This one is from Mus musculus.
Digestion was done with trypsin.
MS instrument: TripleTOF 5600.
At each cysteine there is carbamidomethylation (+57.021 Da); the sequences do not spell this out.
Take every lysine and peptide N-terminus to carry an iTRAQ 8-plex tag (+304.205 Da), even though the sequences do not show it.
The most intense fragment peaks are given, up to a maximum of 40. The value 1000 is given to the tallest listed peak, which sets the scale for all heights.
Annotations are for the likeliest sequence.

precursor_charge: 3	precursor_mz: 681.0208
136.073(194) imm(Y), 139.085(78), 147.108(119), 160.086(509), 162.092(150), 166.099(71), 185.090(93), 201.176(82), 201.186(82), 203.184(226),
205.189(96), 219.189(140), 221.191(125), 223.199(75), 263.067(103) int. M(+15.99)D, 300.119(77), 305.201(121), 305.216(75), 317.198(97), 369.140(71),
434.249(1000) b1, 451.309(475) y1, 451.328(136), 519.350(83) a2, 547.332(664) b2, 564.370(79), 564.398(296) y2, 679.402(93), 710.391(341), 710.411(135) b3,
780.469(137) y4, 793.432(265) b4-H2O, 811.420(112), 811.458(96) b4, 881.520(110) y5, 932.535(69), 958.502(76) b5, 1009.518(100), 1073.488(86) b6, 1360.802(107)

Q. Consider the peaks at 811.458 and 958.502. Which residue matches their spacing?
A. Difference 147.044, in line with methionine (M) with oxidation (residue mass 147.035).

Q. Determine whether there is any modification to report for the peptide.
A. Reportable modification: yes; oxidation on M5.

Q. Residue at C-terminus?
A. K = lysine.

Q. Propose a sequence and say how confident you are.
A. EIYTM(+15.99)DSTTDIK - high, 99%

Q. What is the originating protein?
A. Lysosome-associated membrane glycoprotein 1 (Lamp1, P11438), residues 129 to 140.

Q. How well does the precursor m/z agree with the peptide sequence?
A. The mass error is -6.9 ppm, as the calculated m/z is 681.0255.

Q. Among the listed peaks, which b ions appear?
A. b1, b2, b3, b4, b5 and b6.

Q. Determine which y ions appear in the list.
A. y1, y2, y4 and y5.